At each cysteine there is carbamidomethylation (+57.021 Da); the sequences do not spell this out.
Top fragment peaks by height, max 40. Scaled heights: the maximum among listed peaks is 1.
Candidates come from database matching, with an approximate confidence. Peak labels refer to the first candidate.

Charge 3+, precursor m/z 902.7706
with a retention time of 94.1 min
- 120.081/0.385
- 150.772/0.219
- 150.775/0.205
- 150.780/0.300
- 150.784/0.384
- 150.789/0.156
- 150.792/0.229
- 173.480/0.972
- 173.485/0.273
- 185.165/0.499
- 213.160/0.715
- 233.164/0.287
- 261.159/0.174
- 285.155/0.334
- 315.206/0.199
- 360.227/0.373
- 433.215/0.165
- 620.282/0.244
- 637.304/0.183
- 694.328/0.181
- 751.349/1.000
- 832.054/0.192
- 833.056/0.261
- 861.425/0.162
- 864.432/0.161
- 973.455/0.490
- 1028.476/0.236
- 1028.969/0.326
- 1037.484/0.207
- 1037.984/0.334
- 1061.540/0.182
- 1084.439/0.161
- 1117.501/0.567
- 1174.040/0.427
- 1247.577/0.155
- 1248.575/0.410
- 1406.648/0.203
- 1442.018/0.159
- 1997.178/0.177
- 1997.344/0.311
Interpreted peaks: Imm-F 120.081, a2 185.165, b2 213.160, b3 360.227, y5 620.282, y23³⁺ 832.054, y8 861.425, y19²⁺ 973.455, y20-H2O²⁺ 1028.476, y20-NH3²⁺ 1028.969, y20²⁺ 1037.484, y20²⁺ M+1 1037.984, y10 1061.540, y21²⁺ 1117.501, y22²⁺ 1174.040, y23²⁺ 1247.577
Best candidate: VLFLCQGESSTGTHQSLAGLGEVCR
How sure: fairly high, 90%
Runners-up: none close
Modifications: only the fixed ones | Formula: C113H184N34O39S2 | Explained intensity: 44% | Bonds covered: 8 of 24 | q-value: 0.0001 | Protein's organism: Chlamydomonas reinhardtii | Neutral mass: 2705.290 Da
Probable second peptide in the scan: GGGGSFGYSYGGGSGGGFSASSLGGGFGGGSR/3 at m/z 902.39, with y5 433.215, y7 637.304, y8 694.328, y9 751.349, y10 864.432

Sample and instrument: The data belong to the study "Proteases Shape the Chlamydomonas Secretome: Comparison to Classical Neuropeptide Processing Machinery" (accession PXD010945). The sample material stems from Chlamydomonas reinhardtii. The sample: material: soluble secretome of mating gametes; extract: SDS-PAGE gel slice, tryptic digest. The protease used was trypsin. How were the spectra acquired? On Orbitrap Fusion, using HCD.